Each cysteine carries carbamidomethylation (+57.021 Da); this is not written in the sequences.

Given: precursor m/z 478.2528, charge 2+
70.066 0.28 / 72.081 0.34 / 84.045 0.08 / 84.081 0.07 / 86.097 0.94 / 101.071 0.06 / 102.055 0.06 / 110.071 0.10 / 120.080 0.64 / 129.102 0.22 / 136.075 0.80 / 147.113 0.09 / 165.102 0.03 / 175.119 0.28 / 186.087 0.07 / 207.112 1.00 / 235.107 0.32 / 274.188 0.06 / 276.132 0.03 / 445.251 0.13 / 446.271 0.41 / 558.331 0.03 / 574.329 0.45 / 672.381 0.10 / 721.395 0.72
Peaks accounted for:
| m/z | ion |
|---|---|
| 175.119 | y1 |
| 274.188 | y2 |
| 446.271 | y4 |
| 574.329 | y5 |
| 721.395 | y6 |
| 235.107 | b2 |
| 207.112 | a2 |
| 276.132 | internal FQ |
| 72.081 | immonium V |
| 84.045 | immonium Q-NH3 |
| 101.071 | immonium Q |
| 120.080 | immonium F |
| 136.075 | immonium Y |
Interpretation: AYFQTAVR - very strong
Chemical formula: C44H66N12O12
Mass error: -1.3 ppm
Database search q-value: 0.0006
From protein: C4-dicarboxylate transport sensor protein DctB (PP_1067, Q88NY6)
Species: Pseudomonas putida
Observed mass: 954.491 Da

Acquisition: Derived from Pseudomonas putida KT2440. Sample conditions: strain: PaW85 (KT2440 isogenic); material: whole cells; genotype: rluA deletion; medium: M9 glucose + casamino acids; time: mid-log phase. Proteins were subjected to digestion with trypsin. What were the spectra measured on? LTQ Orbitrap XL.